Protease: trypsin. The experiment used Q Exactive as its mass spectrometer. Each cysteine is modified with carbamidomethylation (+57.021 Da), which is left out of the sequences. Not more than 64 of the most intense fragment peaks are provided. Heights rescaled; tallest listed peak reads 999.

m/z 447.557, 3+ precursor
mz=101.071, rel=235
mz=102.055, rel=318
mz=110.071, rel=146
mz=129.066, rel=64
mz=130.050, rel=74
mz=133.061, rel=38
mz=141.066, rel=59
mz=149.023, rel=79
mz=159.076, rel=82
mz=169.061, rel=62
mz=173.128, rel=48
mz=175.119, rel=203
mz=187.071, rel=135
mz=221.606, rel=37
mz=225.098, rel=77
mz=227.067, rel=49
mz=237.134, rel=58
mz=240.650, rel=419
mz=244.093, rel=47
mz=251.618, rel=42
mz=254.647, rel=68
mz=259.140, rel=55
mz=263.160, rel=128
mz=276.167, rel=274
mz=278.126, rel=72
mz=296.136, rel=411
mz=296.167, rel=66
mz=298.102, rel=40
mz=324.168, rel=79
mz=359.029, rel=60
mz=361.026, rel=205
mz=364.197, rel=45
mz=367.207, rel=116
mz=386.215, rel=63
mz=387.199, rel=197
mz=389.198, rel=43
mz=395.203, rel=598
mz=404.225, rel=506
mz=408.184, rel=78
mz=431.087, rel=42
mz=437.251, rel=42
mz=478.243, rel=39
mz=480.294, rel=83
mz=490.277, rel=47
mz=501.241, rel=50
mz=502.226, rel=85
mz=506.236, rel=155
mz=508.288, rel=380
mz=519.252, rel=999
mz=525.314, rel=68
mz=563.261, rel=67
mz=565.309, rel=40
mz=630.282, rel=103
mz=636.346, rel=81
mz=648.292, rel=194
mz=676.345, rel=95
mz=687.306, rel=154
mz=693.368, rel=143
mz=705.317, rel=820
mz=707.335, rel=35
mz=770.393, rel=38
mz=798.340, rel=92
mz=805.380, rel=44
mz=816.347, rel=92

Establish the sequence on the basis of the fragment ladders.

Precursor m/z = 447.557, charge = 3+, neutral mass = 1339.649 Da.

y ladder from the C-terminus, baseline water + proton = 19.018:
y1 175.119: +156.101 = R
y2 276.167: +101.048 = T
y3 404.225: +128.058 = Q
y4 519.252: +115.027 = D
y5 648.292: +129.040 = E
y6 705.317: +57.025 = G
From the final y ion to the full peptide (MH+): 635.34 = an unassigned stretch

In the b series, reading runs from the N-terminus and begins at a proton (1.007):
b2 159.076: +158.069 = tentatively A + S, or G + T, order unknown
b3 296.136: +137.060 = H
b4 395.203: +99.067 = V
b5 508.288: +113.085 = L/I
b6 636.346: +128.058 = Q
b7 693.368: +57.022 = G

Combined: <gap 158.069>HVLQGEDQTR. These steps give only the mass of each gap. Each L may be isoleucine.

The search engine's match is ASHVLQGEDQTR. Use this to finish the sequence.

158.069: AS, 158.069 by calculation
Its calculated mass is 1339.648 Da, and the precursor gives 1339.649.

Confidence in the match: 0.99
Peak annotations:
519.252	y(4)
705.317	y(6)
395.203	b(4)
404.225	y(3)
296.136	b(3)
508.288	b(5)
102.055	imm E
276.167	y(2)
101.071	imm Q
175.119	y(1)
387.199	y(3)-NH3
648.292	y(5)
687.306	y(6)-H2O
110.071	imm H
693.368	b(7)
187.071	internal-GE
367.207	a(4)
630.282	y(5)-H2O
676.345	b(7)-NH3
816.347	y(7)-NH3
502.226	y(4)-NH3
480.294	a(5)
159.076	b(2)
636.346	b(6)
324.168	internal-SHV
408.184	y(7)-H2O^2
225.098	internal-SH
278.126	b(3)-H2O
254.647	b(5)^2
386.215	y(3)-H2O
169.061	internal-GE-H2O
141.066	b(2)-H2O
237.134	internal-HV
259.140	y(2)-NH3
501.241	y(4)-H2O
244.093	internal-DQ
490.277	b(5)-H2O
805.380	b(8)-NH3
251.618	y(4)-NH3^2
437.251	internal-SHVL